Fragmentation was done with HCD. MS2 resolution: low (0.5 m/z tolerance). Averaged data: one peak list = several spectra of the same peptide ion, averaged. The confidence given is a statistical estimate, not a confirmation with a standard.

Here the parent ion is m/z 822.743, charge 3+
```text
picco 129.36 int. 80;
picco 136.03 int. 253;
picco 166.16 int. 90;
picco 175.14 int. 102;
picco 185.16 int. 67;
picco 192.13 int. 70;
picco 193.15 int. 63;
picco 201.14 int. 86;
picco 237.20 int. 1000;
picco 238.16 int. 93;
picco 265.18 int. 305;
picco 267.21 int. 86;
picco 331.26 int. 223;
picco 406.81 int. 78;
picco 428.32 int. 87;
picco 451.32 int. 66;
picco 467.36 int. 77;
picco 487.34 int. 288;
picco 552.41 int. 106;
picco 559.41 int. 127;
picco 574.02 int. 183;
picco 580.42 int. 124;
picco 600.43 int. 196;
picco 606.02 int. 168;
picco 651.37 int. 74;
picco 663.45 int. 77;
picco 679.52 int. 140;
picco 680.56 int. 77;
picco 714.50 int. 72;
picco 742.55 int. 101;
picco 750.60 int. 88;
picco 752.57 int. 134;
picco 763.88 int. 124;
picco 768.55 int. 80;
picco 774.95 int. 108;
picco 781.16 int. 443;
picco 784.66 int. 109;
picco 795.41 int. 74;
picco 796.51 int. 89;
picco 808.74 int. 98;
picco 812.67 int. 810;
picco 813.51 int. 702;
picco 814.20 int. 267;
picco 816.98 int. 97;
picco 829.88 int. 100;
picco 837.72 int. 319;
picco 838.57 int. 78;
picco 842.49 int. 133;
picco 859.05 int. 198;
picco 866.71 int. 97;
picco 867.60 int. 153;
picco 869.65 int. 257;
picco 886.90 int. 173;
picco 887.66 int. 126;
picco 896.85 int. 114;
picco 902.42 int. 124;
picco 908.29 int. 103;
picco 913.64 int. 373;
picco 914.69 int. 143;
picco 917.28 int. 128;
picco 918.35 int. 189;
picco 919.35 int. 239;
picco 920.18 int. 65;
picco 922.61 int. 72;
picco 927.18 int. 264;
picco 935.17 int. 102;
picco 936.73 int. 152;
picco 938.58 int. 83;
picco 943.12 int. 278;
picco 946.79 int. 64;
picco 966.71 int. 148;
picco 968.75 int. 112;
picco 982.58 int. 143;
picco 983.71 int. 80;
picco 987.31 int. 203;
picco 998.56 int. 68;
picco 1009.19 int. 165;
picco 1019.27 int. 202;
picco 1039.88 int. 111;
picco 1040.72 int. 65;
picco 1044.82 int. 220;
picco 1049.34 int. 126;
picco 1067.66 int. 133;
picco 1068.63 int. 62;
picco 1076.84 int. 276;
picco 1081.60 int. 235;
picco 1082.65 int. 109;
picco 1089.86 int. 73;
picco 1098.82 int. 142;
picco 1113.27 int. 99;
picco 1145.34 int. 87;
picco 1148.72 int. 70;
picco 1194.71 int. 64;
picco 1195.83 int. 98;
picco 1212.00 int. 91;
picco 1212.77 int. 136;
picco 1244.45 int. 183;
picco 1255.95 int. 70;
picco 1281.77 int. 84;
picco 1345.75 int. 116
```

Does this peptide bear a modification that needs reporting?
No, there is none to report.

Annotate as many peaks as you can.
| m/z | ion |
|---|---|
| 136.03 | imm. Y |
| 201.14 | b2 |
| 406.81 | y7(2+) |
| 467.36 | b4 |
| 487.34 | y4 |
| 580.42 | b5 |
| 600.43 | y5 |
| 679.52 | b6 |
| 680.56 | b6 iso1 |
| 714.50 | b13(2+) |
| 768.55 | y14-H2O(2+) |
| 795.41 | y7-NH3 |
| 812.67 | y7 |
| 816.98 | p-H2O(3+) |
| 842.49 | b7 |
| 913.64 | b8 |
| 914.69 | b8 iso1 |
| 1194.71 | b11-H2O |
| 1212.77 | b11 |

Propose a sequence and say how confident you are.
SLEHLVYAPSDQSNIPDLPNEK
ID confidence: 99%

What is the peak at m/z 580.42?
The peak at m/z 580.42 belongs to b5, i.e. the first 5 residues (SLEHL), charge 1+.

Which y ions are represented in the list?
y4, y5 and y7.

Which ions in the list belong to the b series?
b2, b4, b5, b6, b7, b8, b11 and b13.